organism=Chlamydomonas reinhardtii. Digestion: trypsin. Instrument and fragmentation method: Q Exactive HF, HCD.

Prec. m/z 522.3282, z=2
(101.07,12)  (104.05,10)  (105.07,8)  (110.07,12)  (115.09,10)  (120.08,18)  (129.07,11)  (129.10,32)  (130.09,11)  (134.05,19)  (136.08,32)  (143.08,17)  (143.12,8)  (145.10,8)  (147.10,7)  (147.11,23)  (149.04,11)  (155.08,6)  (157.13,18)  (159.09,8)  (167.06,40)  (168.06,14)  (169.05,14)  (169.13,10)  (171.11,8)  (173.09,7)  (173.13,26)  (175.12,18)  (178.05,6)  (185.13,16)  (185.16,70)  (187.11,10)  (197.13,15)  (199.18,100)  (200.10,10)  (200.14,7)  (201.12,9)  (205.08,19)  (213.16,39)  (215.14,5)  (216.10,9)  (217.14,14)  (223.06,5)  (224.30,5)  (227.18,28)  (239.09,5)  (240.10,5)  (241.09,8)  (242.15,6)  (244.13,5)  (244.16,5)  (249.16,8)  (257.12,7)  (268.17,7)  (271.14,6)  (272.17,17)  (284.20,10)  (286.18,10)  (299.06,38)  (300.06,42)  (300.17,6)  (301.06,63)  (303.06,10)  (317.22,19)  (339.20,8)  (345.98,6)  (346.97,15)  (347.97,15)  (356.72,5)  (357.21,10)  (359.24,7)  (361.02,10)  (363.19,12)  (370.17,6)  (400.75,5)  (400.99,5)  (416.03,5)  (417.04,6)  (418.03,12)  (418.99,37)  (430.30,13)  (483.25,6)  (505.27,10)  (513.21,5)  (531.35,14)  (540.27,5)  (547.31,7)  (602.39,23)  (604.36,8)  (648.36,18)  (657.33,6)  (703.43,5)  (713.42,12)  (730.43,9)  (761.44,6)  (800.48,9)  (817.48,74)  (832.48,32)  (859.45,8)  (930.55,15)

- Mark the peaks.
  {"y1+ +K": 147.11, "y3+ +GL": 317.22, "y4+ +L": 430.30, "y5+ +T": 531.35, "y6+ +A": 602.39, "y8+ +SQ": 817.48, "b2+ +IL": 227.18, "y1-H2O+": 129.10, "y1-NH3+": 130.09, "y7-NH3+": 713.42, "y7-H2O++": 356.72, "y7-NH3++": 357.21, "a2+": 199.18, "internal-ATL-H2O": 268.17, "internal-ATL": 286.18, "Q immonium": 101.07}

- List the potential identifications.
  ILSQATLGLK, 0.99
Looks chimeric with: IVAITALSEK (2+, m/z 522.82): b2+ 213.16, b3+ 284.20, y3+ 363.19, y5+ 547.31, y6+ 648.36, y7+ 761.44, y8+ 832.48